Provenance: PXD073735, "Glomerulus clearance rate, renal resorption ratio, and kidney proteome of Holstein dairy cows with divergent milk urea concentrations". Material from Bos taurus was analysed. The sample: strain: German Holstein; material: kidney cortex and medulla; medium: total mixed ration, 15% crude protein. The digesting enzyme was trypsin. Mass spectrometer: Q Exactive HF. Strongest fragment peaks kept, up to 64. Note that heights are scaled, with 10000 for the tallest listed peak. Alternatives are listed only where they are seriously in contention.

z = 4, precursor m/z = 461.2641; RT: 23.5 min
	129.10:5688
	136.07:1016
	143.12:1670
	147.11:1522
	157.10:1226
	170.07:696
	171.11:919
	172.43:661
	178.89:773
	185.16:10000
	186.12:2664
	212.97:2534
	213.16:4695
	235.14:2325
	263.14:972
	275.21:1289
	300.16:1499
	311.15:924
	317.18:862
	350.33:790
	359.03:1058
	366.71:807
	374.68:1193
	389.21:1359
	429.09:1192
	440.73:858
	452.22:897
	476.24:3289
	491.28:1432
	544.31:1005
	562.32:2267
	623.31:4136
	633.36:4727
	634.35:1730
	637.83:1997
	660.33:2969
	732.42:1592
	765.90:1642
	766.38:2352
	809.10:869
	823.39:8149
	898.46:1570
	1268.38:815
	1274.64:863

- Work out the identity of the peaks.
  - 147.11: y1 +K
- 275.21: y2 +K
- 491.28: y4 +SE
- 562.32: y5 +A
- 633.36: y6 +A
- 317.18: y6 2+
- 732.42: y7 +V
- 366.71: y7 2+
- 1274.64: y13
- 637.83: y13 2+
- 765.90: y16 2+ +AGK
- 213.16: b2 +VL
- 129.10: y1-H2O
- 544.31: y5-H2O
- 185.16: a2

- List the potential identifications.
  VLVAGKPAESSAVAASEKK
Confidence: firm, 99%

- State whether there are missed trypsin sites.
  The peptide has 1, after K18.

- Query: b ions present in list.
  b2.